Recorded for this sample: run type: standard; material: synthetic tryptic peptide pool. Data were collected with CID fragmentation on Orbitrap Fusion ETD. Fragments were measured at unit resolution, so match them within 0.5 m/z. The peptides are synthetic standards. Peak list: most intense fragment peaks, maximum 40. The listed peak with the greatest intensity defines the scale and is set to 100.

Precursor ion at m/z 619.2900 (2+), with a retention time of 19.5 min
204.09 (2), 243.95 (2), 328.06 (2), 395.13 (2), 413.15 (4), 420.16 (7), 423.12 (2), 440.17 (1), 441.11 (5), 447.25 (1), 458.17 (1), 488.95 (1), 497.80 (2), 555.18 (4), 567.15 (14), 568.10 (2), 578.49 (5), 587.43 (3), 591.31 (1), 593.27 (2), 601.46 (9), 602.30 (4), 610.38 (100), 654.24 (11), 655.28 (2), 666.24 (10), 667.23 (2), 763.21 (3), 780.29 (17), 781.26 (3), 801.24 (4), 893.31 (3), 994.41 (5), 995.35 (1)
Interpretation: QDTLNVM[Oxidation]SEGK - very high
Mods: oxidation on M7
Formula: C49H84N14O21S
Theoretical neutral mass: 1236.5656 Da
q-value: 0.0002
Neutral mass: 1236.565 Da
Annotated peaks: 204.09 -> y2, 328.06 -> b3-NH3, 420.16 -> y4, 440.17 -> b4-H2O, 441.11 -> b4-NH3, 458.17 -> b4, 567.15 -> y5, 568.10 -> y5 iso1, 610.38 -> precursor-H2O²⁺, 654.24 -> b6-NH3, 655.28 -> b6-NH3 iso1, 666.24 -> y6, 667.23 -> y6 iso1, 763.21 -> y7-NH3, 780.29 -> y7, 781.26 -> y7 iso1, 801.24 -> b7-NH3, 893.31 -> y8, 994.41 -> y9, 995.35 -> y9 iso1